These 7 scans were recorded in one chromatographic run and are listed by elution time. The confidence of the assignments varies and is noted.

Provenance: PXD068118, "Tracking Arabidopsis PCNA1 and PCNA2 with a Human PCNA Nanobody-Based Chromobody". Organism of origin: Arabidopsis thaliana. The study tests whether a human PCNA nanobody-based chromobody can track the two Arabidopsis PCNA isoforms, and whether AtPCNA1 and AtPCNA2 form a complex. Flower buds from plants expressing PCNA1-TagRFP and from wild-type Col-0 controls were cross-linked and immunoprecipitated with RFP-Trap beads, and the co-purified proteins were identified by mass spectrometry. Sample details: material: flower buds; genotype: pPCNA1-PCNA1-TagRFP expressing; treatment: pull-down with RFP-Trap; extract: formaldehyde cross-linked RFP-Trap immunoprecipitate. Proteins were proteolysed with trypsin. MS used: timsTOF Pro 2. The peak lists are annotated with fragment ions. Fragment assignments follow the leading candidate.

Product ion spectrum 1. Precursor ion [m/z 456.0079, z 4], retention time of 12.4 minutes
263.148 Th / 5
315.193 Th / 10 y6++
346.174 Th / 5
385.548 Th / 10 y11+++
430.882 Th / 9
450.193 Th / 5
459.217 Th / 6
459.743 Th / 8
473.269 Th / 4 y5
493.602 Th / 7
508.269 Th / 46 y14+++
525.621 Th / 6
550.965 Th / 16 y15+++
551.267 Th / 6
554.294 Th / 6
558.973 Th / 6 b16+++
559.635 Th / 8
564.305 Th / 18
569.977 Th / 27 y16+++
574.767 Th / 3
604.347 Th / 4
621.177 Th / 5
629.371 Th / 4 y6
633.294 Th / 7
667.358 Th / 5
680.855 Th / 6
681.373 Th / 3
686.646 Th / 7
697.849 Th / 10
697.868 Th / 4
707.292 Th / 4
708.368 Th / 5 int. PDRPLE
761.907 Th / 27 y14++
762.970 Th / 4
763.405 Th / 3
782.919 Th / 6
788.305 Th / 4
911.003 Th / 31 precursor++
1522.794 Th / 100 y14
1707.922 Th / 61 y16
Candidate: IGKPDRPLEGERPAGTK, likely

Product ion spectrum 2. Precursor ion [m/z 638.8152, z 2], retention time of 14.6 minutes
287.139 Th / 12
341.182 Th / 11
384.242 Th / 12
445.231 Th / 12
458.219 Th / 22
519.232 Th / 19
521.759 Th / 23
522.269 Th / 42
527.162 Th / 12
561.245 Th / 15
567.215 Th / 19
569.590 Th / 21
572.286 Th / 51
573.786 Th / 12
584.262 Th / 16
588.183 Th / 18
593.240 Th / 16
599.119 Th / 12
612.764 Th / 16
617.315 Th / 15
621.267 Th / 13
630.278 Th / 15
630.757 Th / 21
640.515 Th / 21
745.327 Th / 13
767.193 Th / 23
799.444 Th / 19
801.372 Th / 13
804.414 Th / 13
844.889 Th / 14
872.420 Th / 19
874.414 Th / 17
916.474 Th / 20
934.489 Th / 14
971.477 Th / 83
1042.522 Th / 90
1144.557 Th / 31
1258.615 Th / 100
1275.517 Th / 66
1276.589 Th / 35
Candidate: no reliable match

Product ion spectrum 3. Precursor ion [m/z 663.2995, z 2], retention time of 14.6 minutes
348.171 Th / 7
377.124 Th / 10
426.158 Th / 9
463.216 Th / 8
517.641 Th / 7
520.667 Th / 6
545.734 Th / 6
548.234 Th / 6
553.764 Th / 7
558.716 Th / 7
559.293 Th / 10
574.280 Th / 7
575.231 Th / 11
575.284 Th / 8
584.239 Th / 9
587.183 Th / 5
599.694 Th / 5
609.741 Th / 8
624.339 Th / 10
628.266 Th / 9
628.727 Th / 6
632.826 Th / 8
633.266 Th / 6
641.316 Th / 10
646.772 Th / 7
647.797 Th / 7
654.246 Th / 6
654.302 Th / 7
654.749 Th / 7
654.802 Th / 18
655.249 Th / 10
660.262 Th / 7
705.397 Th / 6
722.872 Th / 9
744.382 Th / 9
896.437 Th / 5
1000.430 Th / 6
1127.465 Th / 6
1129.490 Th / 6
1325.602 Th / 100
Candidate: no confident match

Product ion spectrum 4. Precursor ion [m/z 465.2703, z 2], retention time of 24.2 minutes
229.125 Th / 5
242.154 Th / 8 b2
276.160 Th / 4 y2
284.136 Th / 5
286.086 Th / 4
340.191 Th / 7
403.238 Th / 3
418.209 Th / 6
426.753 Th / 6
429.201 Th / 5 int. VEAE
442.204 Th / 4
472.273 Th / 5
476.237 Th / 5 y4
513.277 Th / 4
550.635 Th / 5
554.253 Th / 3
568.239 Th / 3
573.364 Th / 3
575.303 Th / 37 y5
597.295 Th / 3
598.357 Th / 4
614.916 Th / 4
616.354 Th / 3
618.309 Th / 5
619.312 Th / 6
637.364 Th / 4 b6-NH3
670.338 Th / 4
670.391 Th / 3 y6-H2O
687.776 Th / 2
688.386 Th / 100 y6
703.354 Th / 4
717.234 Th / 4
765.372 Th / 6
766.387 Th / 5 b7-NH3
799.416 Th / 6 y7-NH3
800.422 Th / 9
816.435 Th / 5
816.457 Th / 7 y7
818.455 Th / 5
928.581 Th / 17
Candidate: LQLVEAEK, likely

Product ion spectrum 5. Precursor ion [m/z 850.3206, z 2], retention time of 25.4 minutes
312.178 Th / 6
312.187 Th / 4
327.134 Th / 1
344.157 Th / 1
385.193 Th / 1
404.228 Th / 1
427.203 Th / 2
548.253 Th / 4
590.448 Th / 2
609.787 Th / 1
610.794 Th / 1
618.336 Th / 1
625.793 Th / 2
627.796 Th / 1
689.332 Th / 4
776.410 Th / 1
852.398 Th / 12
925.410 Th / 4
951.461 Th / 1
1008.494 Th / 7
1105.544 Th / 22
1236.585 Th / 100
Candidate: not identified

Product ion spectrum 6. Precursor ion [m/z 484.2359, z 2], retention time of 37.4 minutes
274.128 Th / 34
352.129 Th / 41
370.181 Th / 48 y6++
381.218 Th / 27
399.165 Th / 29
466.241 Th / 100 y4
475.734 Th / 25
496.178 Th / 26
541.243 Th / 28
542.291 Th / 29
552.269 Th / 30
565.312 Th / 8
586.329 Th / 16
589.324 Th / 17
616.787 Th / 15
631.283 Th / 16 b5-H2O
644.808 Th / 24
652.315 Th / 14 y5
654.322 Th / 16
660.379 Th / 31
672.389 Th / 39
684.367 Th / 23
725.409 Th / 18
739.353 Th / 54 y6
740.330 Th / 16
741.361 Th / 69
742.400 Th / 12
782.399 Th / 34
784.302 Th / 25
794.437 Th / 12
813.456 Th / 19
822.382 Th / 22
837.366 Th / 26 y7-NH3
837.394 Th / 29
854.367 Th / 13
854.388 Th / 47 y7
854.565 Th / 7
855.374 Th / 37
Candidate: IDSWFGSR, likely

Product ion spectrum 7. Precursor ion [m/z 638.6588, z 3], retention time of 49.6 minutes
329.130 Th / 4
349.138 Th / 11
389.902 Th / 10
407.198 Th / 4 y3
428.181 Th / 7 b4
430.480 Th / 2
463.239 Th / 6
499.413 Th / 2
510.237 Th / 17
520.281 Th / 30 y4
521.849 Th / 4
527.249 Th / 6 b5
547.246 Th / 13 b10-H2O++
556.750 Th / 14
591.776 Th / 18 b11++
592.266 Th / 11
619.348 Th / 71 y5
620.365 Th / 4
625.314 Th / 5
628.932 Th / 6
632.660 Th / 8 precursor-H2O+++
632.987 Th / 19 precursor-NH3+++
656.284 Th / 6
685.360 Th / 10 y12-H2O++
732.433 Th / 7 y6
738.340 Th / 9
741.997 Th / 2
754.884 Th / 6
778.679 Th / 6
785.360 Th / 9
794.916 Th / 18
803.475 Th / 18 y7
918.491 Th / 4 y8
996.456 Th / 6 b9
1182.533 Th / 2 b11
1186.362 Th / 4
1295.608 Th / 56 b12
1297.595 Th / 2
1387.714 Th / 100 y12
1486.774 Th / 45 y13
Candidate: (-17.03)-QNTTVDKPEDAIVIEMK, confident